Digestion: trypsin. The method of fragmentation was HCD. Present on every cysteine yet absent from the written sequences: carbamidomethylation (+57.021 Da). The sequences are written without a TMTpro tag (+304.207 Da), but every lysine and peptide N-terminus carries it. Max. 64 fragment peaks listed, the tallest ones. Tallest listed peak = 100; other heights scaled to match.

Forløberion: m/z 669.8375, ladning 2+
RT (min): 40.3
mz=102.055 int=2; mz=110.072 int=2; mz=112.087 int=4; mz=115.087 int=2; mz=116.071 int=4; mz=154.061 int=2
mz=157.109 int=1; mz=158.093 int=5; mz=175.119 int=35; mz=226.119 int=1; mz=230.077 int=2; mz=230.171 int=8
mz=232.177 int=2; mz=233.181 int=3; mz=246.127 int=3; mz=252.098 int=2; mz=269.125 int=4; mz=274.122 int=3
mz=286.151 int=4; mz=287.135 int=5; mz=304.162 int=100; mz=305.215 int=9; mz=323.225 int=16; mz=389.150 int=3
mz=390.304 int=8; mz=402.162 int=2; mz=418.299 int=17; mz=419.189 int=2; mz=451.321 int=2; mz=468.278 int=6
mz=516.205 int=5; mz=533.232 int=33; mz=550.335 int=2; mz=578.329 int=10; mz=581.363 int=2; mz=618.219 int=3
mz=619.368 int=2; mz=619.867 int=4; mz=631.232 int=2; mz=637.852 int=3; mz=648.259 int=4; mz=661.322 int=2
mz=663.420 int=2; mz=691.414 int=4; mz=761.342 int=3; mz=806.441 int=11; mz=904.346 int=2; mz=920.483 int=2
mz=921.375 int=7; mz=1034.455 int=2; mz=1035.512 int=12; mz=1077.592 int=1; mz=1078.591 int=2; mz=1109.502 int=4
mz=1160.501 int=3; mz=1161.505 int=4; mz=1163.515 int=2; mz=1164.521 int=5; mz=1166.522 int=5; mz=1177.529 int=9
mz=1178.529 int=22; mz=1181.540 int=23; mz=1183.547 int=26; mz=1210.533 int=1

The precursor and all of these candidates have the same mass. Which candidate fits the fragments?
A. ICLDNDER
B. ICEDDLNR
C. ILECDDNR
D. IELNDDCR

ICLDNDER, labeled A.

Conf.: very strong, 99%
Peaks accounted for:
imm E: 102.055
imm R-NH3: 112.087
y1-H2O: 157.109
y1-NH3: 158.093
y1: 175.119
DN internal: 230.077
CL-CO internal: 246.127
CL internal: 274.122
y2-H2O: 286.151
y2-NH3: 287.135
y2: 304.162
intact tag: 305.215
CLD internal: 389.150
a1: 390.304
y3-NH3: 402.162
b1: 418.299
y3: 419.189
y4-NH3: 516.205
y4: 533.232
a2: 550.335
b2: 578.329
y5-NH3: 631.232
y5: 648.259
p-NH3++: 661.322
a3: 663.420
b3: 691.414
y6: 761.342
b4: 806.441
y7-NH3: 904.346
b5: 920.483
y7: 921.375
b6: 1035.512